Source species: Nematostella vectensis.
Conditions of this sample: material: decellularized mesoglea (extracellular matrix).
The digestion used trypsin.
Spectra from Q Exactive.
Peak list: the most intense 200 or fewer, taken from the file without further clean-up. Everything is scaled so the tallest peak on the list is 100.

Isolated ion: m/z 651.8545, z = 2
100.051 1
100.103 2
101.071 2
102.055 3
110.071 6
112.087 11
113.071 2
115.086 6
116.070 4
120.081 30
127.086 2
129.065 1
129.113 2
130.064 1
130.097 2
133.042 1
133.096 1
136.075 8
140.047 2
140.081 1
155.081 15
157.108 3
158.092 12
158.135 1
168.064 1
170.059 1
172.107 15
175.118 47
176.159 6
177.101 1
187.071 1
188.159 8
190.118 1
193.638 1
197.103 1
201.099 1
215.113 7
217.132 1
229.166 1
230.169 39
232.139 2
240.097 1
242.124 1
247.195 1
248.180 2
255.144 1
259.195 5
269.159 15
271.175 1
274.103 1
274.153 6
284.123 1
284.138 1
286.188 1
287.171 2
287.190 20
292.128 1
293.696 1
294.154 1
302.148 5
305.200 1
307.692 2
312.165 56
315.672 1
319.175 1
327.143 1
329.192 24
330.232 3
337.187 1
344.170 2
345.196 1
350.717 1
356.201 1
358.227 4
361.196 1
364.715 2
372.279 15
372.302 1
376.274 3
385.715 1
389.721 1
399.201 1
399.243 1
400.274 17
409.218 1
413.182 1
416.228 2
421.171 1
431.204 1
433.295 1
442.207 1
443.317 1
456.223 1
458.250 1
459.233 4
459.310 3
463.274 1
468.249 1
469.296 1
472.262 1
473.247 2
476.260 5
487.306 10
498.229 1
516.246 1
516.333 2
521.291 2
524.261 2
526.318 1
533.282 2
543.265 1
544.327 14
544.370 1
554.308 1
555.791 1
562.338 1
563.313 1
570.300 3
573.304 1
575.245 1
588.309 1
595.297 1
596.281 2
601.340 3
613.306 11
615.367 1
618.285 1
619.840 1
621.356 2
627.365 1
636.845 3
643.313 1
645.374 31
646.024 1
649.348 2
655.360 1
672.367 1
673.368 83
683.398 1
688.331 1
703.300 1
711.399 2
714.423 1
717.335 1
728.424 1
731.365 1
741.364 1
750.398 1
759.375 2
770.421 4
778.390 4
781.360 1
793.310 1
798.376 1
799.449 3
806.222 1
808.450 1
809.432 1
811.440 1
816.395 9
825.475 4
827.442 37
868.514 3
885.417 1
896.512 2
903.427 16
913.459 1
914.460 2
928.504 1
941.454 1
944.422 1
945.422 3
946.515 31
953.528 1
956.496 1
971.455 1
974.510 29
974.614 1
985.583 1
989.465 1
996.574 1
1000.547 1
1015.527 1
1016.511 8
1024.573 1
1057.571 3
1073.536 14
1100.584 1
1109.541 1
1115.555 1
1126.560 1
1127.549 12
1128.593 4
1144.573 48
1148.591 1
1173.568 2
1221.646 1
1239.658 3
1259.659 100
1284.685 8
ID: [TMT6plex]-GLSGEPGFPGR [high]
PTMs: a TMT 6/10/11-plex tag on the N-terminus | Error: +1.0 ppm | Explained intensity: 61% | Bonds covered: 10 of 10 | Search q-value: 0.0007 | Neutral mass: 1301.694 Da
Identified fragments:
* 102.055 = E immonium
* 112.087 = R-NH3 immonium
* 120.081 = F immonium
* 127.086 = internal PG-CO
* 129.113 = R immonium
* 155.081 = internal PG
* 157.108 = y(1)-H2O
* 158.092 = y(1)-NH3
* 175.118 = y(1)
* 187.071 = internal GE
* 215.113 = y(2)-NH3
* 230.169 = whole tag
* 232.139 = y(2)
* 259.195 = a(1)
* 274.103 = internal SGE
* 284.123 = internal GEP
* 287.190 = b(1)
* 302.148 = internal PGF
* 312.165 = y(3)-NH3
* 315.672 = y(6)++
* 329.192 = y(3)
* 372.279 = a(2)
* 399.201 = internal PGFP
* 400.274 = b(2)
* 456.223 = internal PGFPG
* 458.250 = y(4)-H2O
* 459.233 = y(4)-NH3
* 459.310 = a(3)
* 469.296 = b(3)-H2O
* 476.260 = y(4)
* 487.306 = b(3)
* 516.333 = a(4)
* 526.318 = b(4)-H2O
* 533.282 = y(5)
* 544.327 = b(4)
* 613.306 = y(6)-NH3
* 645.374 = a(5)
* 655.360 = b(5)-H2O
* 673.368 = b(5)
* 741.364 = y(7)-H2O
* 759.375 = y(7)
* 770.421 = b(6)
* 799.449 = a(7)
* 809.432 = b(7)-H2O
* 816.395 = y(8)
* 827.442 = b(7)
* 885.417 = y(9)-H2O
* 903.427 = y(9)
* 946.515 = a(8)
* 956.496 = b(8)-H2O
* 974.510 = b(8)
* 1016.511 = y(10)
* 1100.584 = a(10)
* 1128.593 = b(10)